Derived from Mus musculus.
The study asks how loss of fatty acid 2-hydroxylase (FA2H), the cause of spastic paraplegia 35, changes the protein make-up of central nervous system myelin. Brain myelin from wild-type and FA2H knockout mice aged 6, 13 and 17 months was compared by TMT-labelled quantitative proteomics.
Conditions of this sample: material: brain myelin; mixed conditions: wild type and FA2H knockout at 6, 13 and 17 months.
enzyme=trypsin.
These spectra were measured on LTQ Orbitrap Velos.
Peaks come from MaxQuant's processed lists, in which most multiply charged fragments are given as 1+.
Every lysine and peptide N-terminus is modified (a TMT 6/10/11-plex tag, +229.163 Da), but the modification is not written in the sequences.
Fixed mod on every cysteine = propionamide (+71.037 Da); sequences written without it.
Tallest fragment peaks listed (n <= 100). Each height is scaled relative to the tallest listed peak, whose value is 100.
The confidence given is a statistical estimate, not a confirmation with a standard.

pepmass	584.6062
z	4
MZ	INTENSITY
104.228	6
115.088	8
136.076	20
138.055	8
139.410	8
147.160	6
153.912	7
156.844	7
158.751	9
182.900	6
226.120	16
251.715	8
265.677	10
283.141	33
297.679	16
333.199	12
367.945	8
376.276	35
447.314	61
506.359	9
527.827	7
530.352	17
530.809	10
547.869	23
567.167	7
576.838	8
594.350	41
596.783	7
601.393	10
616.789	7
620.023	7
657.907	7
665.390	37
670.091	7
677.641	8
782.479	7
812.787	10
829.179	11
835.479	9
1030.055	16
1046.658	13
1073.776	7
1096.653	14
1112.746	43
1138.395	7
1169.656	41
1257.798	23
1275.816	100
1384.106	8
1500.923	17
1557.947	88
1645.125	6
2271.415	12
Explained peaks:
| m/z | ion |
|---|---|
| 376.276 | y1 +K |
| 447.314 | y2 +A |
| 594.350 | y3 +M(+15.99) |
| 297.679 | y3(2+) |
| 665.390 | y4 +A |
| 333.199 | y4(2+) |
| 530.809 | y8(2+) |
| 506.359 | b5(2+) |
| 1112.746 | b6 +T |
| 1275.816 | b7 +Y |
| 1500.923 | b9 +PQ |
| 1557.947 | b10 +G |
| 530.352 | y3-64 |
| 265.677 | y3-64(2+) |
| 601.393 | y4-64 |
| 547.869 | b6-18(2+) |
| 1257.798 | b7-18 |
| 226.120 | PQ internal |
| 283.141 | PQG internal |
| 136.076 | immonium Y |
Likeliest peptide: KLTPITYPQGLAM(+15.99)AK [high, 99%]
Molecular formula: C99[13C]12H186N21[15N]3O27S
Monoisotopic mass: 2334.3954 Da
Share of listed intensity explained: 67%
Backbone bonds with an ion: 9 of 14
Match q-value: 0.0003
Measured neutral mass: 2334.396 Da
Residues whose order the peaks leave open: K1-I5, P8-Q9